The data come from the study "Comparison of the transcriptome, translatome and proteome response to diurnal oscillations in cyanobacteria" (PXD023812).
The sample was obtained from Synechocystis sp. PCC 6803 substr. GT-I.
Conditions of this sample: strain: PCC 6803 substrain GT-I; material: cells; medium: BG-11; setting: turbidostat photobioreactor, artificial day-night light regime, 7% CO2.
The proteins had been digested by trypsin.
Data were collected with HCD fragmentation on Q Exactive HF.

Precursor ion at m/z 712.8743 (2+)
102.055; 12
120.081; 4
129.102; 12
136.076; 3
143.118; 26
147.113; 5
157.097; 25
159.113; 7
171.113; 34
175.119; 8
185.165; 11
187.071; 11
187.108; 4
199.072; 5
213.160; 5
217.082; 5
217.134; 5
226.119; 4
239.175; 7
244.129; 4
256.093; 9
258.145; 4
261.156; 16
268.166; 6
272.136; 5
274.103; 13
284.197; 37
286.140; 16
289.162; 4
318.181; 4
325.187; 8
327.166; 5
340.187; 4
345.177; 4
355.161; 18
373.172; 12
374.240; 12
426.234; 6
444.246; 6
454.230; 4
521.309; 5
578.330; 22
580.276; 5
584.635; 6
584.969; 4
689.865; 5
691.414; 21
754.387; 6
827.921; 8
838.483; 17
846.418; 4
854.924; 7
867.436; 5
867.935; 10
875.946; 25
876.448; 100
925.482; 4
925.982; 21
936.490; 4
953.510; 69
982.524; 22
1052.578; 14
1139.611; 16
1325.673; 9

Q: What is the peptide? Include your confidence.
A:
#1 VGESVN(deam)FLGFLNK | secure, 99%

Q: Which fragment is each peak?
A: 102.055 imm E, 120.081 imm F, 129.102 a2, 147.113 y1, 157.097 b2, 244.129 y2-NH3, 256.093 int GES-H2O, 258.145 a3, 261.156 y2, 274.103 int GES, 286.140 b3, 318.181 int FLG, 345.177 a4, 355.161 b4-H2O, 373.172 b4, 374.240 y3, 454.230 b5-H2O, 521.309 y4, 578.330 y5, 691.414 y6, 838.483 y7, 936.490 y8-NH3, 953.510 y8, 1052.578 y9, 1139.611 y10, 1325.673 y12

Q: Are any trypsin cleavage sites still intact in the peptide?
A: No site was missed.